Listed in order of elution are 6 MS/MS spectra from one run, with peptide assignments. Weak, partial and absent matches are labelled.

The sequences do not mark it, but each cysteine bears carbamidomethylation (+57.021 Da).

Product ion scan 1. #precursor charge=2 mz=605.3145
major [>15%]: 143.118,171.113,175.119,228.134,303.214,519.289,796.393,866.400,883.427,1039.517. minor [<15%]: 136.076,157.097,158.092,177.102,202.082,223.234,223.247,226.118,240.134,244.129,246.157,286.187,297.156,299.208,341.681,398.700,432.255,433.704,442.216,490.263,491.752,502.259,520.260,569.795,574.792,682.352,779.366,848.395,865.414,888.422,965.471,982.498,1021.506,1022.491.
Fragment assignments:
| m/z | ion |
|---|---|
| 175.12 | y1 |
| 303.21 | y2 |
| 432.26 | y3 |
| 519.29 | y4 |
| 682.35 | y5 |
| 341.68 | y5^2 |
| 796.39 | y6 |
| 398.70 | y6^2 |
| 883.43 | y7 |
| 442.22 | y7^2 |
| 982.50 | y8 |
| 491.75 | y8^2 |
| 1039.52 | y9 |
| 520.26 | y9^2 |
| 569.80 | y10^2 |
| 171.11 | b2 |
| 228.13 | b3 |
| 158.09 | y1-NH3 |
| 286.19 | y2-NH3 |
| 502.26 | y4-NH3 |
| 779.37 | y6-NH3 |
| 865.41 | y7-H2O |
| 866.40 | y7-NH3 |
| 433.70 | y7-NH3^2 |
| 965.47 | y8-NH3 |
| 1021.51 | y9-H2O |
| 1022.49 | y9-NH3 |
| 143.12 | a2 |
| 157.10 | int(VG) |
| 202.08 | int(SN) |
| 226.12 | int(GVS-H2O) |
| 244.13 | int(GVS) |
| 136.08 | imm(Y) |
First choice: AVGVSNYSEKR
Reliability: high
Next best: nothing close
Precursor mass error: -0.4 ppm
Species: Cajanus cajan

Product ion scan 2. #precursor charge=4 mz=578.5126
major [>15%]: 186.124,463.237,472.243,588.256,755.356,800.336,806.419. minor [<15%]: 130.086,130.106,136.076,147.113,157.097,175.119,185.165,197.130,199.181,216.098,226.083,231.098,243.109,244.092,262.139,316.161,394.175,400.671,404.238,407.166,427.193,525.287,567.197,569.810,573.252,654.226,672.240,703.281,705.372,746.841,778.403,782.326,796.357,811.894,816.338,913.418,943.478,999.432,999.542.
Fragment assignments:
| m/z | ion |
|---|---|
| 147.11 | y1 |
| 394.18 | y3 |
| 588.26 | y5 |
| 703.28 | y6 |
| 800.34 | y7 |
| 400.67 | y7^2 |
| 913.42 | y8 |
| 157.10 | b2 |
| 130.09 | y1-NH3 |
| 782.33 | y7-H2O |
| 186.12 | int(GK) |
| 216.10 | int(NE-CO) |
| 226.08 | int(NE-H2O) |
| 243.11 | int(NQ) |
| 244.09 | int(NE) |
| 407.17 | int(PDGH) |
| 427.19 | int(PSNQ) |
| 567.20 | int(PDGHC) |
| 654.23 | int(PDGHCS) |
First choice: GVNEGKEEEPSNQLPDGHCSK
Reliability: fairly high
Next best: nothing close
Precursor mass error: +1.3 ppm
Species: Cajanus cajan

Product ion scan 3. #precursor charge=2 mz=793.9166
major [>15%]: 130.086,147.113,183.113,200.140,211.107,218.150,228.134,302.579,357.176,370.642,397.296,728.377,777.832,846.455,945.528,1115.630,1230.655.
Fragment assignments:
| m/z | ion |
|---|---|
| 147.11 | y1 |
| 218.15 | y2 |
| 846.46 | y7 |
| 945.53 | y8 |
| 1115.63 | y10 |
| 228.13 | b2 |
| 130.09 | y1-NH3 |
| 728.38 | y13-H2O^2 |
| 211.11 | b2-NH3 |
| 200.14 | a2 |
First choice: LNDEGIVEKEEIAK
Reliability: medium
Next best: LNEDGIVEKEEIAK, very low
These differ by one swap of neighbours.

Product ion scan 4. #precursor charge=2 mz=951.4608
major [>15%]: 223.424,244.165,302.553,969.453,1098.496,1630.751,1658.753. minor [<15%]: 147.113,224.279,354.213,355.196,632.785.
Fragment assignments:
| m/z | ion |
|---|---|
| 147.11 | y1 |
| 244.17 | y2 |
| 969.45 | b8 |
| 1098.50 | b9 |
| 1658.75 | b14 |
| 354.21 | y3-H2O |
| 355.20 | y3-NH3 |
| 632.79 | b11-H2O^2 |
| 1630.75 | a14 |
First choice: RFGHNEIDEPSFTQPK
Reliability: fairly high
Next best: nothing close
Precursor mass error: +0.1 ppm
Species: Cajanus cajan

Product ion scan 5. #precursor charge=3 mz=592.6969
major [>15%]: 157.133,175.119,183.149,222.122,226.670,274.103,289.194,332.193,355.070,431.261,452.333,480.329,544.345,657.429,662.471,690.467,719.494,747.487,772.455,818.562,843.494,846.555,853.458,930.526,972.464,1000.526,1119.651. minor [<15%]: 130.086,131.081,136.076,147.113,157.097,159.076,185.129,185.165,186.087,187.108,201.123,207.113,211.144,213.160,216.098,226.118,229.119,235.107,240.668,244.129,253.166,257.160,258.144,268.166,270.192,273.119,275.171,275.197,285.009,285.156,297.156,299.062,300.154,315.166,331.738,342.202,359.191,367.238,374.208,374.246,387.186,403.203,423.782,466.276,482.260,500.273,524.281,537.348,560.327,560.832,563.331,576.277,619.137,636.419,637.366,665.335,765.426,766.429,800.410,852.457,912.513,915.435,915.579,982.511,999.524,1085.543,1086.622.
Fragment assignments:
| m/z | ion |
|---|---|
| 147.11 | y1 |
| 275.17 | y2 |
| 332.19 | y3 |
| 431.26 | y4 |
| 544.35 | y5 |
| 657.43 | y6 |
| 772.46 | y7 |
| 843.49 | y8 |
| 930.53 | y9 |
| 1086.62 | y11 |
| 270.19 | b2 |
| 480.33 | b4 |
| 240.67 | b4^2 |
| 289.19 | b5^2 |
| 690.47 | b6 |
| 747.49 | b7 |
| 374.25 | b7^2 |
| 846.56 | b8 |
| 423.78 | b8^2 |
| 1119.65 | b11 |
| 560.33 | b11^2 |
| 130.09 | y1-NH3 |
| 257.16 | y2-H2O |
| 258.14 | y2-NH3 |
| 315.17 | y3-NH3 |
| 912.51 | y9-H2O |
| 253.17 | b2-NH3 |
| 175.12 | b3-H2O^2 |
| 915.58 | b9-H2O |
| 452.33 | a4 |
| 662.47 | a6 |
| 719.49 | a7 |
| 818.56 | a8 |
| 131.08 | int(SA-CO) |
| 157.10 | int(GV) |
| 159.08 | int(SA) |
| 183.15 | int(PI-CO) |
| 185.17 | int(LV-CO) |
| 186.09 | int(GQ) |
| 187.11 | int(VS) |
| 201.12 | int(DL-CO) |
| 211.14 | int(PI) |
| 213.16 | int(LV) |
| 226.12 | int(GVS-H2O) |
| 229.12 | int(DL) |
| 244.13 | int(GVS) |
| 268.17 | int(PIG) |
| 274.10 | int(SAD) |
| 285.16 | int(VGQ) |
| 300.15 | int(ADL) |
| 342.20 | int(DLL) |
| 387.19 | int(SADL) |
| 560.83 | b11^2+i |
First choice: LRPIPIGVSADLLVGQK
Reliability: high
Next best: nothing close
Precursor mass error: +1.1 ppm
Species: Cajanus cajan

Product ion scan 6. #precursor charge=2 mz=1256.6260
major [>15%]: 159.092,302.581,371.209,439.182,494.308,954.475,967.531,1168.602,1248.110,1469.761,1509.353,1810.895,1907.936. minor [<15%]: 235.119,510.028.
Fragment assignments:
| m/z | ion |
|---|---|
| 967.53 | y10 |
| 1168.60 | y12 |
| 1469.76 | y15 |
| 1810.90 | y18 |
| 1907.94 | y19 |
| 954.48 | y19^2 |
| 371.21 | b3 |
| 1248.11 | precursor-NH3^2 |
| 439.18 | int(PPED) |
| 159.09 | imm(W) |
First choice: ALWFSPPEDSLTSNGSGINGPLPR
Reliability: fairly high
Next best: nothing close
Precursor mass error: -0.8 ppm
Species: Cajanus cajan

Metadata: In terms of species, the sample is from Cajanus cajan. The enzyme used for digestion was trypsin. The mass spectrometer was Q Exactive HF.